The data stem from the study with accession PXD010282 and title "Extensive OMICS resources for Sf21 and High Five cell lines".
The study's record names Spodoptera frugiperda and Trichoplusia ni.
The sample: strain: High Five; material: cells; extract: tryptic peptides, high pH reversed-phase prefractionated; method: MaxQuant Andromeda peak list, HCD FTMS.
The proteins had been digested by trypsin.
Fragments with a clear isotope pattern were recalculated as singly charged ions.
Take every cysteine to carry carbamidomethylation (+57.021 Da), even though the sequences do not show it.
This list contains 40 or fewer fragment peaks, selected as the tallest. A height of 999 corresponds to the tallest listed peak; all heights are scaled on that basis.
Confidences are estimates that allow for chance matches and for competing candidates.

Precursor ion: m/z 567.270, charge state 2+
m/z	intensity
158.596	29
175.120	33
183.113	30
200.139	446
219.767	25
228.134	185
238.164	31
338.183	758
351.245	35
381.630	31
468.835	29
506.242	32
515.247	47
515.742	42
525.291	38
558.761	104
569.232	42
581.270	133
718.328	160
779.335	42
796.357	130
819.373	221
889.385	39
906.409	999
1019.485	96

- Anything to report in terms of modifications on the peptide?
  No reportable modification.

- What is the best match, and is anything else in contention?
  NLSTHQDYR
Assignment confidence: 99%
Runners-up: none found

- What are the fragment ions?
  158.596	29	?
175.120	33	y1
183.113	30	?
200.139	446	a2
219.767	25	?
228.134	185	b2
238.164	31	?
338.183	758	y2
351.245	35	?
381.630	31	?
468.835	29	?
506.242	32	?
515.247	47	?
515.742	42	?
525.291	38	?
558.761	104	parent-NH3²⁺
569.232	42	?
581.270	133	y4
718.328	160	y5
779.335	42	b7-NH3
796.357	130	b7
819.373	221	y6
889.385	39	y7-NH3
906.409	999	y7
1019.485	96	y8

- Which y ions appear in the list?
  y1, y2, y4, y5, y6, y7 and y8.

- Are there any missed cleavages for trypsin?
  Missed sites: 0.

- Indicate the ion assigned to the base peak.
  The signal at m/z 906.409 is annotated y7: the last 7 residues (STHQDYR), charge 1+.